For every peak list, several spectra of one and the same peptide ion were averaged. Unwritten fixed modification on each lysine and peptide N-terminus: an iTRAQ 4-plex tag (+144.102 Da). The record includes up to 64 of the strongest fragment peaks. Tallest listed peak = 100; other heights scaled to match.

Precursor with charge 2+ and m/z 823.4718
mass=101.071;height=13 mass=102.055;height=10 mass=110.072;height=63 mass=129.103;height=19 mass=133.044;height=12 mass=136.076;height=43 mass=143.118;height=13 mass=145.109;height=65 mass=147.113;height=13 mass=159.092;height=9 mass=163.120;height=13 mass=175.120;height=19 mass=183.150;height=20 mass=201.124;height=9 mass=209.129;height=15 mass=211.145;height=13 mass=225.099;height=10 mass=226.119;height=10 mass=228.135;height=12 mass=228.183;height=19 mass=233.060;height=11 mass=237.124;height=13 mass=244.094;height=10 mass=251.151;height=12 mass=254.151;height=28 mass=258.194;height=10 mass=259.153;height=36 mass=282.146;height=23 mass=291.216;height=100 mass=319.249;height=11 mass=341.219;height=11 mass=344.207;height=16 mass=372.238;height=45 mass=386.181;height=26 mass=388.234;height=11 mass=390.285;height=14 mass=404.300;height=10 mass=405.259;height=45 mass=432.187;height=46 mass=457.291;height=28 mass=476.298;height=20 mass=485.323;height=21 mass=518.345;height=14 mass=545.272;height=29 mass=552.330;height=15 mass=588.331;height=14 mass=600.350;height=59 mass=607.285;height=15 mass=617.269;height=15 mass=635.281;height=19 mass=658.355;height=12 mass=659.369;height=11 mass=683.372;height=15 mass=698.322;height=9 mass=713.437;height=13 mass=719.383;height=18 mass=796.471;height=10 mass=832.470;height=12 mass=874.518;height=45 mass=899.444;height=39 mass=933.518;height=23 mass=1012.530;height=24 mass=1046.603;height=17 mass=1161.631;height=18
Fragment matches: 291.216 y1 +K | 405.259 y2 +N | 476.298 y3 +A | 719.383 y5 +NE | 832.470 y6 +L | 933.518 y7 +T | 1046.603 y8 +I | 1161.631 y9 +D | 259.153 b1 +N | 372.238 b2 +L | 485.323 b3 +I | 600.350 b4 +D | 713.437 b5 +I | 388.234 y2-NH3 | 796.471 b6-H2O | 102.055 E immonium | 145.109 intact tag
Candidate sequences:
1. NLIDITLNEANK (99%)
Mods: only the fixed ones | Chemical formula: C66[13C]6H124N18[15N]2O23 | Monoisotopic mass: 1644.9290 Da | Matched intensity: 37% | Stretches of unproven order: N8-E9

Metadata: Sampled organism(s): Plasmodium falciparum. Precursors were fragmented using HCD.